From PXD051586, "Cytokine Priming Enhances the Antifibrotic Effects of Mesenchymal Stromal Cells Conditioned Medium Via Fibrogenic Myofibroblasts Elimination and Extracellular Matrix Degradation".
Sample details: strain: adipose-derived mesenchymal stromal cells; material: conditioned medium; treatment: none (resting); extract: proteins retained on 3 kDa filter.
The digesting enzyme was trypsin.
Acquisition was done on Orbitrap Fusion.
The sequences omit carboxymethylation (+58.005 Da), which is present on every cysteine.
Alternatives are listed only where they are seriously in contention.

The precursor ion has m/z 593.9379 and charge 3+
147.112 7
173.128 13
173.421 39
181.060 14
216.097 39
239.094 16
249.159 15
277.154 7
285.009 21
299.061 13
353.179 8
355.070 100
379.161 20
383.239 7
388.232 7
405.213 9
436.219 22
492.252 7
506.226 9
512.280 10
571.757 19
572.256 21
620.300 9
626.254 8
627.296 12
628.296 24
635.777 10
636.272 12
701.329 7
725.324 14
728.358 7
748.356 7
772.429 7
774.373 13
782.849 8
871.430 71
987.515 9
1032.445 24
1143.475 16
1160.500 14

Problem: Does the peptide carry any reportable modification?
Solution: The answer is no.

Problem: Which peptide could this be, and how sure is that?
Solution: SQYLQQCPFDEHVK
Confidence: almost certain, 99%

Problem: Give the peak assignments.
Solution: 147.112: y1, 383.239: y3, 512.280: y4, 774.373: y6, 871.430: y7, 436.219: y7++, 1032.445: y8, 1160.500: y9, 701.329: y11++, 782.849: y12++, 216.097: b2, 379.161: b3, 492.252: b4, 620.300: b5, 748.356: b6, 1143.475: y9-NH3, 571.757: y9-H2O++, 635.777: y10-H2O++, 636.272: y10-NH3++, 249.159: YL-CO internal, 277.154: YL internal, 405.213: QYL internal, 626.254: PFDEH internal, 725.324: PFDEHV internal, 572.256: y9-H2O++ isotope

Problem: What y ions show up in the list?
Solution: y1, y3, y4, y6, y7, y8, y9, y11 and y12.

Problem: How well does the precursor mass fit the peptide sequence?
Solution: The m/z should be 593.9384 in theory, so the error is -0.8 ppm.

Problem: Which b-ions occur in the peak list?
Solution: b2, b3, b4, b5 and b6.